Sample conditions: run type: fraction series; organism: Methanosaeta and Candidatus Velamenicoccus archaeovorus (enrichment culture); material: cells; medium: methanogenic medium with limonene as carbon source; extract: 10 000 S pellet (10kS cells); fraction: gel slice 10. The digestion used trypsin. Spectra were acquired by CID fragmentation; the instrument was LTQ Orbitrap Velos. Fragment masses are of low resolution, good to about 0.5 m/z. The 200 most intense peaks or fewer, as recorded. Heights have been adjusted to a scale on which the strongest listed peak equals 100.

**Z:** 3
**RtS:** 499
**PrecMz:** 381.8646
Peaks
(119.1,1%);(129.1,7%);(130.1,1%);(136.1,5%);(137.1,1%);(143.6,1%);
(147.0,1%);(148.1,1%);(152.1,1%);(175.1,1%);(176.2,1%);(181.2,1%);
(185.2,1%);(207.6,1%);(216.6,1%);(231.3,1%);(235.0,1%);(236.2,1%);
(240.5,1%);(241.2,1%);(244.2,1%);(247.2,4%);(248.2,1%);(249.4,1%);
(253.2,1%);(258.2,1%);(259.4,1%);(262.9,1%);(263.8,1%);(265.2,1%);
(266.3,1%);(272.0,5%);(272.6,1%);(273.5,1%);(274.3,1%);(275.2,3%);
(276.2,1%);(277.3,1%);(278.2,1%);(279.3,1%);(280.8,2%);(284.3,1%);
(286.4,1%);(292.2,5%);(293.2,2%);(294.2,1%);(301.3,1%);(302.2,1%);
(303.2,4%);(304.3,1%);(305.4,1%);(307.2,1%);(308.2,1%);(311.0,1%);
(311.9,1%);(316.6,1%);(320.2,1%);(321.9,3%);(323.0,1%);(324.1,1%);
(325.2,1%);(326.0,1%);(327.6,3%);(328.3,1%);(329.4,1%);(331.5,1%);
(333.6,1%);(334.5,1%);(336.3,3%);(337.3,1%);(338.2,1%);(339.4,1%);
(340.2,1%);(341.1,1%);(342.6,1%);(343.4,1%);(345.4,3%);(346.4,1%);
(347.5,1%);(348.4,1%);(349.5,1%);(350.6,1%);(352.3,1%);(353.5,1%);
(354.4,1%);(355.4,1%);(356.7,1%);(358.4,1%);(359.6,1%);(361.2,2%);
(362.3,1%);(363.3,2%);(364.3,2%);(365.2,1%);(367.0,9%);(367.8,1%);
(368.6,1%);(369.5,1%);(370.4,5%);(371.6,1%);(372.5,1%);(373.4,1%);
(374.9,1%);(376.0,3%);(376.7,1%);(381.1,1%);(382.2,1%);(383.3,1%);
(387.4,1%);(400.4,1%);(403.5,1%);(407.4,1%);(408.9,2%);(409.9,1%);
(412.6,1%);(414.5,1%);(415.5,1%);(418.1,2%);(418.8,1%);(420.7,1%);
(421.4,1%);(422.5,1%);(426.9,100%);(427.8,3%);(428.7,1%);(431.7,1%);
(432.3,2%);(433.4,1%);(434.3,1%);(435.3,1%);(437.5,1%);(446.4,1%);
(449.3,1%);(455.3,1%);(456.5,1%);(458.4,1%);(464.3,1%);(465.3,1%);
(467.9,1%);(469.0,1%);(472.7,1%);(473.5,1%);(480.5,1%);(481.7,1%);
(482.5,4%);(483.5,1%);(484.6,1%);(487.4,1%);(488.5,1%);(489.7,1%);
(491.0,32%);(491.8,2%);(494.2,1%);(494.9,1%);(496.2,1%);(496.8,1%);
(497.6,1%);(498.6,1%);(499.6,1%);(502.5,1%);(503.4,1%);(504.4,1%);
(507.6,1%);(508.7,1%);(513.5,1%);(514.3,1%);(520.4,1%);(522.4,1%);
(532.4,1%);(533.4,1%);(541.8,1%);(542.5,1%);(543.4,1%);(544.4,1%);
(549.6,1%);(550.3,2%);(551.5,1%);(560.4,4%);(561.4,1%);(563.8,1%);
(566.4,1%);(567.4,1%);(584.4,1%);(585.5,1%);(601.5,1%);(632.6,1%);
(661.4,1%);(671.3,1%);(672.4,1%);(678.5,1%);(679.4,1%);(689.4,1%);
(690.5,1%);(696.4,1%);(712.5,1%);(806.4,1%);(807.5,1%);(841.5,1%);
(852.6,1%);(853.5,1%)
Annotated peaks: 303.2: y2+ +KR | 432.3: y3+ +E | 560.4: y4+ +Q | 345.4: y5++ +E | 426.9: y6++ +Y | 491.0: y7++ +K | 292.2: b2+ +YK | 336.3: y5-H2O++ | 275.2: b2-NH3+ | 376.0: parent-H2O+++ | 433.4: y3+ isotope | 561.4: y4+ isotope
Candidate: YKYEQEKR, probability 99%
Formula: C51H78N14O16
Calculated monoisotopic mass: 1142.5720 Da
Mass error: -0.0 ppm
Backbone bonds with an ion: 6 of 7
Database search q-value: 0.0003
Order not fixed by the main ion series: K7-R8